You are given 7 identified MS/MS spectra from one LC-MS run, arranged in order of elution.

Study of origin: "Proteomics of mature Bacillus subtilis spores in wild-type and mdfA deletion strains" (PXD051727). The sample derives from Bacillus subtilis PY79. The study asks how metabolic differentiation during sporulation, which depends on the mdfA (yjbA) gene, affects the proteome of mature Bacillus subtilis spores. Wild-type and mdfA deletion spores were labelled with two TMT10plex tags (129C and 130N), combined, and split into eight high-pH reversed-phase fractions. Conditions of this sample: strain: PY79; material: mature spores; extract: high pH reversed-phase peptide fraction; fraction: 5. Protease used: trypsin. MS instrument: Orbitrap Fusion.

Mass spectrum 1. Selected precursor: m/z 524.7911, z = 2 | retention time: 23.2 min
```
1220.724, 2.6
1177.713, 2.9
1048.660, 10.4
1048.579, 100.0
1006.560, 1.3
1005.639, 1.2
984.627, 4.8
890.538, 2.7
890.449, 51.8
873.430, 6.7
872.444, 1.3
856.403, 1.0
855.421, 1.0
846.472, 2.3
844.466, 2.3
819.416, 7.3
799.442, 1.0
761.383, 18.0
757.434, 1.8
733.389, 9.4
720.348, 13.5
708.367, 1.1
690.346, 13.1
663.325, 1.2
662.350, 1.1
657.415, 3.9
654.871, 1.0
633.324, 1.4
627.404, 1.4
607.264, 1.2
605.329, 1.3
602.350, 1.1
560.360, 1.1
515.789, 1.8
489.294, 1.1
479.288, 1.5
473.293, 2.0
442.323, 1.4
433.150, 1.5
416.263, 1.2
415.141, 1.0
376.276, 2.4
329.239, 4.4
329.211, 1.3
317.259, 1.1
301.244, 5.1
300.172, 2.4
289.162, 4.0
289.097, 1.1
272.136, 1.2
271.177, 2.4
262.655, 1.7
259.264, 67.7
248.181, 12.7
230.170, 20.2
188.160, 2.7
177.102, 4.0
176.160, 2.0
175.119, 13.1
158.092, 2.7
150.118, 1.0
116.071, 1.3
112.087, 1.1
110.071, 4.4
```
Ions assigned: 112.087 = R-17 immonium; 158.092 = y1-17; 175.119 = y1; 230.170 = whole tag; 271.177 = y2-17; 301.244 = a1; 329.239 = b1; 416.263 = y4; 473.293 = b3; 515.789 = parent-18^2; 605.329 = a4; 633.324 = b4; 662.350 = a5; 663.325 = y6; 690.346 = b5; 720.348 = y7; 733.389 = a6; 761.383 = b6; 1048.579 = parent
Match: (+229.16)-VGSC(+57.02)GAIR
How sure: 99%
Other candidates: none in contention
Molecular formula: C40[13C]4H78N13[15N]O13S
Protein match: Purine nucleoside phosphorylase DeoD-type (deoD, O34925)
Organism: Bacillus subtilis
Order not fixed by the main ion series: none

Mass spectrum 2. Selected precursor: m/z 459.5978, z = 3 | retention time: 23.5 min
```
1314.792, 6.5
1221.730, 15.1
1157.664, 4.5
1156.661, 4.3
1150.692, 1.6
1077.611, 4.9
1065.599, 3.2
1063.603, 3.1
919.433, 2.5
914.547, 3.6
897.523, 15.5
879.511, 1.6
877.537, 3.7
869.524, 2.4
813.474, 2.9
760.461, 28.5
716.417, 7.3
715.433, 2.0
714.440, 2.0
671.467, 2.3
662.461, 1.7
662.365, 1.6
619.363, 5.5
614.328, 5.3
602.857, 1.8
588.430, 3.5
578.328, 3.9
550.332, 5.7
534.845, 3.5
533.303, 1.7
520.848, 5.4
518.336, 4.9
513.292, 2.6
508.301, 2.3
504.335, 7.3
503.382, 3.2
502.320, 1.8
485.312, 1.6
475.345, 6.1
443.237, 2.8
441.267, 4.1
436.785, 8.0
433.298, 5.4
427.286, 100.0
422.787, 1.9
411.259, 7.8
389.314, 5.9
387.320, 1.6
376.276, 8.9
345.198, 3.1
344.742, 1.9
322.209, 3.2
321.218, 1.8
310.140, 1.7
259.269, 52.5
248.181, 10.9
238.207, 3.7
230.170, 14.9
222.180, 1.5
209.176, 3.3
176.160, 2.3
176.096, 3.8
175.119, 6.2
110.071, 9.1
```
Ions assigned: 110.071 = H immonium; 230.170 = whole tag; 376.276 = y1; 441.267 = b2-64; 475.345 = y2; 578.328 = b3-64; 588.430 = y3; 614.328 = a3; 671.467 = y4-64
Match: (+229.16)-M(+15.99)QHM(+15.99)LVK(+229.16)
How sure: 90%
Other candidates: none in contention
Molecular formula: C54[13C]8H107N13[15N]2O15S2
Protein match: Probable 3-hydroxyacyl-CoA dehydrogenase (fadN, O32178)
Organism: Bacillus subtilis
Order not fixed by the main ion series: M1-M4

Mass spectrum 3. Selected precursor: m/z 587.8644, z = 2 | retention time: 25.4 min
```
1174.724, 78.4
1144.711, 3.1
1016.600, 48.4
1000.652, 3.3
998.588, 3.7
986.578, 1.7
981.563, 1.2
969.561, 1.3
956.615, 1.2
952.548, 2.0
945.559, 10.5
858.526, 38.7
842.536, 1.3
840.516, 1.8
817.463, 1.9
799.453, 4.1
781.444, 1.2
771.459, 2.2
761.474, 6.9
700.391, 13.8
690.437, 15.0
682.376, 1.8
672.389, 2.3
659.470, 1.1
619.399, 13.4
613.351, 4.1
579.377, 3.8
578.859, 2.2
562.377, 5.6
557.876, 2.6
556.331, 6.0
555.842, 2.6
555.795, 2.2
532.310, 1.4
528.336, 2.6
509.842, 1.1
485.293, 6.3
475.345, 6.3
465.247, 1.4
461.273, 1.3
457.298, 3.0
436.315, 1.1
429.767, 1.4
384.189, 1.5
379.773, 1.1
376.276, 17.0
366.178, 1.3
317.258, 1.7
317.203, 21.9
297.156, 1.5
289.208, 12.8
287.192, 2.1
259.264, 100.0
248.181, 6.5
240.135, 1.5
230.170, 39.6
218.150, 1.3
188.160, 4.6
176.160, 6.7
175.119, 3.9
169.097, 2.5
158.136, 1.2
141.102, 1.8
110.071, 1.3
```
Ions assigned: 230.170 = whole tag; 240.135 = internal PAA; 289.208 = a1; 297.156 = internal PAAG; 317.203 = b1; 376.276 = y1; 384.189 = internal PAAGS; 429.767 = y7^2; 457.298 = a3; 475.345 = y2; 485.293 = b3; 528.336 = a4; 556.331 = b4; 562.377 = y3; 578.859 = parent-18^2; 613.351 = b5; 619.399 = y4; 672.389 = a6; 682.376 = b6-18; 690.437 = y5; 700.391 = b6; 761.474 = y6; 771.459 = a7; 781.444 = b7-18; 799.453 = b7; 840.516 = y7-18; 858.526 = y7; 1174.724 = parent
Match: (+229.16)-SPAAGSVK(+229.16)
How sure: 99%
Other candidates: none in contention
Molecular formula: C46[13C]8H93N11[15N]2O15
Protein match: SpoIVD-associated factor A (safA, O32062)
Organism: Bacillus subtilis
Order not fixed by the main ion series: none

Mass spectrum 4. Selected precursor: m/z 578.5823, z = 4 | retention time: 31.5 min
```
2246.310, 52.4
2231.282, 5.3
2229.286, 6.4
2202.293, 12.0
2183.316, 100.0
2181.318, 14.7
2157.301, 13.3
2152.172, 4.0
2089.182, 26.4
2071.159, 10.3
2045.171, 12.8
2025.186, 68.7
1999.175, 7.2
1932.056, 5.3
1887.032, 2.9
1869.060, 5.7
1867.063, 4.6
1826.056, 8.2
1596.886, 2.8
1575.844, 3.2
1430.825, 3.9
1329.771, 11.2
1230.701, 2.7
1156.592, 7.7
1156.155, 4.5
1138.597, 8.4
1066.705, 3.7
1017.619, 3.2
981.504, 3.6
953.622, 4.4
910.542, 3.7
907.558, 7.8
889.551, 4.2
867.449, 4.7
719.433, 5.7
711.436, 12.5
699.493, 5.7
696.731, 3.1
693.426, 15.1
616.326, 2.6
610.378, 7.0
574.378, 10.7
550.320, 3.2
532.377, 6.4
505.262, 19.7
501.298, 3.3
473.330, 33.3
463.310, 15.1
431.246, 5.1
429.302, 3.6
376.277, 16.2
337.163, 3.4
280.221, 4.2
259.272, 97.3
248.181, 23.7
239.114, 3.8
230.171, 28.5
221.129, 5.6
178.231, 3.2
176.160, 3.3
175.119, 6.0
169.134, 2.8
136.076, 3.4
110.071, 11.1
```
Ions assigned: 230.171 = whole tag; 376.277 = y1; 532.377 = y2; 1017.619 = b5-64; 1156.155 = parent^2; 1230.701 = y8; 1329.771 = y9; 1430.825 = y10
Match: (+229.16)-K(+229.16)M(+15.99)M(+15.99)TVIVENQDRK(+229.16)
How sure: 90%
Other candidates: none in contention
Molecular formula: C90[13C]12H178N23[15N]3O29S2
Protein match: Calcium-transporting ATPase (yloB, O34431)
Organism: Bacillus subtilis
Order not fixed by the main ion series: K1-M3, I6-D11

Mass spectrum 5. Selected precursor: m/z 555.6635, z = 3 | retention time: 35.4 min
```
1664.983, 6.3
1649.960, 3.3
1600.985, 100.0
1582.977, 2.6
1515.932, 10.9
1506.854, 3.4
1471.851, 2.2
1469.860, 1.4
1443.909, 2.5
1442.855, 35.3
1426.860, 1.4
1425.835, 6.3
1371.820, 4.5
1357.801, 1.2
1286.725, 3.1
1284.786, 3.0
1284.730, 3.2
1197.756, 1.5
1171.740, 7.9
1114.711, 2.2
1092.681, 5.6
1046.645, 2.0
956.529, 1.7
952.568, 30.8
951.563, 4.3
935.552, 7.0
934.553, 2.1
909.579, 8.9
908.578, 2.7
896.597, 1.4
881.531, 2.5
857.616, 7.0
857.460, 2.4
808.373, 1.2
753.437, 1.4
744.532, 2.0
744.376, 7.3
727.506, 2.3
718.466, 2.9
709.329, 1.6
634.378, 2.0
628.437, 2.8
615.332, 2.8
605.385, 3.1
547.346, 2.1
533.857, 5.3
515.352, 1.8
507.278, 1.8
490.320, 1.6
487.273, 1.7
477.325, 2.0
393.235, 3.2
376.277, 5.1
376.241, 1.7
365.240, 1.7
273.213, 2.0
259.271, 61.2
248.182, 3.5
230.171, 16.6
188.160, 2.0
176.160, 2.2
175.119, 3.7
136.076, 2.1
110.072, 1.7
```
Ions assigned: 175.119 = y1; 230.171 = whole tag; 376.241 = a2; 487.273 = b3-64; 515.352 = y2-17; 615.332 = b4-64; 628.437 = y3-17; 727.506 = y4-17; 744.376 = b5-64; 744.532 = y4; 808.373 = b5; 857.460 = b6-64; 857.616 = y5; 956.529 = b7-64; 1114.711 = y7; 1197.756 = y8-64; 1284.786 = y9-64; 1664.983 = parent
Match: (+229.16)-SSM(+15.99)QEIVIK(+229.16)R
How sure: 90%
Other candidates: none in contention
Molecular formula: C66[13C]8H131N17[15N]2O21S
Protein match: Spore coat protein O (cotO, O31622)
Organism: Bacillus subtilis
Order not fixed by the main ion series: S1-M3, Q4-E5, V7-K9

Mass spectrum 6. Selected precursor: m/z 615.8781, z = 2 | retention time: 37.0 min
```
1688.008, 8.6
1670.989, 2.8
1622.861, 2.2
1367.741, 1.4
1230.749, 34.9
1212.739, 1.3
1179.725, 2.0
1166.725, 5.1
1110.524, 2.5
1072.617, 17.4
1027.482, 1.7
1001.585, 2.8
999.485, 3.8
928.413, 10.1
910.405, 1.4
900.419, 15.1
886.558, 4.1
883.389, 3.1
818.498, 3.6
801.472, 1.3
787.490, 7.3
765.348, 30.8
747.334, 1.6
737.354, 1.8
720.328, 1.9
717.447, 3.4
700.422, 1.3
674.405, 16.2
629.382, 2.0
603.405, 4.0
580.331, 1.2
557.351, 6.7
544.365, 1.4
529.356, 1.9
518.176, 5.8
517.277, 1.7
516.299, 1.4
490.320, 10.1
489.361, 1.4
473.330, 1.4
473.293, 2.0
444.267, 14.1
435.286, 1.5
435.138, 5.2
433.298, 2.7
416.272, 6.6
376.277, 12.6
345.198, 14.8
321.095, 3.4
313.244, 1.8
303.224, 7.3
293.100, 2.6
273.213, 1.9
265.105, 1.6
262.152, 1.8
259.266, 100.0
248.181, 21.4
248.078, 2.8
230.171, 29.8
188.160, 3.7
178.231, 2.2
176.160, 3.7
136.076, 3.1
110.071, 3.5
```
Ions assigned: 230.171 = whole tag; 345.198 = b1; 376.277 = y1; 416.272 = a2; 433.298 = y2; 444.267 = b2; 529.356 = a3; 557.351 = b3; 674.405 = y5; 787.490 = y6; 886.558 = y7; 1230.749 = parent
Match: (+229.16)-DVIGPSGK(+229.16)
How sure: 99%
Other candidates: none in contention
Molecular formula: C49[13C]8H97N11[15N]2O16
Protein match: Polyribonucleotide nucleotidyltransferase (pnp, P50849)
Organism: Bacillus subtilis
Order not fixed by the main ion series: G4-S6

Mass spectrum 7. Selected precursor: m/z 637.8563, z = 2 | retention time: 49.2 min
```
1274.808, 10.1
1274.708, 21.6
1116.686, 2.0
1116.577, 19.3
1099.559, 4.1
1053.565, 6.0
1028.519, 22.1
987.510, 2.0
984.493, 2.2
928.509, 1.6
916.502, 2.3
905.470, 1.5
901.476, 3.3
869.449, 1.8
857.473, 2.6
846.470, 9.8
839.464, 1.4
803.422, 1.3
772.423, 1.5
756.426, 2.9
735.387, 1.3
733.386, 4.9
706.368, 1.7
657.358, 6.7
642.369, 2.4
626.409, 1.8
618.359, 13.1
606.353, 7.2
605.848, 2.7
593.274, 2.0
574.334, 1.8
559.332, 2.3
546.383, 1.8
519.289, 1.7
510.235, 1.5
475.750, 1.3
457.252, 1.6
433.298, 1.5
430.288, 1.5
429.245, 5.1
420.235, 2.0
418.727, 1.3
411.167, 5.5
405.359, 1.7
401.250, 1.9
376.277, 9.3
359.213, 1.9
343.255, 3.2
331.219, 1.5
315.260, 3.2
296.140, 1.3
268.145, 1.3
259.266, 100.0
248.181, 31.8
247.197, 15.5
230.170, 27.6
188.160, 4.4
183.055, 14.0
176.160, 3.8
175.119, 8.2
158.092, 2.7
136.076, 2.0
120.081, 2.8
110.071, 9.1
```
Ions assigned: 158.092 = y1-17; 175.119 = y1; 230.170 = whole tag; 331.219 = a1; 359.213 = b1; 772.423 = b5; 803.422 = y7; 916.502 = y8; 987.510 = b7; 1274.708 = parent
Match: (+229.16)-EIGWGSQIR
How sure: 90%
Other candidates: none in contention
Molecular formula: C54[13C]4H92N15[15N]O16
Protein match: Peptide chain release factor 2 (prfB, P28367)
Organism: Bacillus subtilis
Order not fixed by the main ion series: G3-G5, S6-Q7